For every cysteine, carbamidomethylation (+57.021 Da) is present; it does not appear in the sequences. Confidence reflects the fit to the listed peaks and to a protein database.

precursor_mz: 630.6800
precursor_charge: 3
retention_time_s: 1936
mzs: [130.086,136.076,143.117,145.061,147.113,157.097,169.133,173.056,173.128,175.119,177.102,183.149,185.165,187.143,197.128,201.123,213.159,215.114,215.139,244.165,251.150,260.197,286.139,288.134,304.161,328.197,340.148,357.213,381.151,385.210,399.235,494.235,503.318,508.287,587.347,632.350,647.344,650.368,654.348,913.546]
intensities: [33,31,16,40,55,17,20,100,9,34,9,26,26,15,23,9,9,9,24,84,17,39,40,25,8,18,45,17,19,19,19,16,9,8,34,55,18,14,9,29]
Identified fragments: y1 +K (147.113) | y2 +I (260.197) | y4 +KD (503.318) | y11^2+ (647.344) | b1 +(carb)-E (173.056) | b2 +I (286.139) | b3 +V (385.210) | y1-NH3 (130.086) | a1 (145.061) | a3 (357.213) | int. HQD (381.151) | int. IHQD (494.235) | int. PEALKD (654.348)
Possible sequences:
#1 (carb)-EIVVIHQDPEALKDIK, probability 0.99
Modified residues: carbamylation on the N-terminus; Elemental formula: C84H140N22O27; Calculated mass: 1889.0258 Da; Precursor error: -4.0 ppm; Share of listed intensity explained: 40%; Bonds covered: 7 of 15; Precursor neutral mass: 1889.018 Da

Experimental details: The origin of the sample is Homo sapiens. Recorded for this sample: material: lung tissue; clinical group: adjacent non-tumor lung; method: label-free LC-MS/MS, Q Exactive, basic reversed-phase fractionation; fraction: bRPLC fraction 11. Digestion enzyme: trypsin. The technique used to fragment the peptides was HCD.